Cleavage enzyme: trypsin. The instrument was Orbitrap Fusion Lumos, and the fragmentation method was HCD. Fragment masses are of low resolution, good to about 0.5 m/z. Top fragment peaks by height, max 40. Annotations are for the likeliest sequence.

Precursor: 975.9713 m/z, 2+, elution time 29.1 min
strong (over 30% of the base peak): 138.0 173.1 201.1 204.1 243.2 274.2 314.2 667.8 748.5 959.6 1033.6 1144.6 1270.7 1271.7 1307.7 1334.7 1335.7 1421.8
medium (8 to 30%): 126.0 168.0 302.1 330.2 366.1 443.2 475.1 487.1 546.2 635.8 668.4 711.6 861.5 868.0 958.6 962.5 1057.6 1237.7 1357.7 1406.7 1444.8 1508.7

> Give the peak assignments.
y2 +VR 274.2, y6 748.5, y7 +L 861.5, y8 +T 962.5, y9 +A 1033.6, y11 +GM(ox) 1237.7, y12 +P 1334.7, y12²⁺ 667.8, y13 +S 1421.8, y13²⁺ 711.6, y14 +S 1508.7, b2 +SI 201.1, b3 +L 314.2, b4 +E 443.2, a2 173.1, y12 isotope 1335.7

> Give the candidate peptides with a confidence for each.
SILESSPGM(ox)ATLSEEEVR - secure, 99%

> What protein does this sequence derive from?
Calcitonin (Calca, P70160), residues 30 to 47.